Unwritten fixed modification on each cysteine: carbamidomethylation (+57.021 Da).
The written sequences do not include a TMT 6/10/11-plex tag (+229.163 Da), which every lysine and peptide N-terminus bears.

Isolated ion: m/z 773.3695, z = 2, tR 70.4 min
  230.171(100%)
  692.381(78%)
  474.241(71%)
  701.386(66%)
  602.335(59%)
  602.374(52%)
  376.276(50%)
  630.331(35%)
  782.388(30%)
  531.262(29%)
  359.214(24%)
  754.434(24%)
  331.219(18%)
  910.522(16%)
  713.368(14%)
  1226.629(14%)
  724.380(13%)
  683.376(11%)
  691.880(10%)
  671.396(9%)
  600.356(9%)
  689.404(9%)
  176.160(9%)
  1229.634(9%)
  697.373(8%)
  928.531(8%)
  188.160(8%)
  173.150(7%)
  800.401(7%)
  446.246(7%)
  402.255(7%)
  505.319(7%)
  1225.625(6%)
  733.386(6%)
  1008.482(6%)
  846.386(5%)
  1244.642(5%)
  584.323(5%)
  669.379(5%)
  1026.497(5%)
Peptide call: EDGVM(+15.99)S(+79.97)PEK - very strong
PTMs: oxidation on M5 and phosphorylation on S6; Elemental formula: C56[13C]8H107N12[15N]2O25PS; Error: +2.9 ppm; Matched intensity: 57%; Measured neutral mass: 1544.724 Da; Order not fixed by the main ion series: M5-S6
Fragment annotation: whole tag (230.171), a1 (331.219), b1 (359.214), y1 (376.276), a2 (446.246), b2 (474.241), y2 (505.319), b3 (531.262), a4 (602.335), y3 (602.374), b4 (630.331), y4-H3PO4 (671.396), b5-CH4SO (713.368), precursor-H3PO4 2+ (724.380), b6-H3PO4 (846.386)

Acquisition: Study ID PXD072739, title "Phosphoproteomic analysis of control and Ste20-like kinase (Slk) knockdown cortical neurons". Sample species: Mus musculus. Sample conditions: material: cultured cortical neurons; time: 14-15 days in vitro; medium: Basal Medium Eagle with B-27, FBS, glucose, L-glutamine; extract: phosphopeptide enrichment; mixed conditions: control vector (channels 126-128C) and Slk knockdown shRNA (channels 129N-131). The proteins had been digested by trypsin. Mass spectrometer: Q Exactive. Fragmentation method: HCD.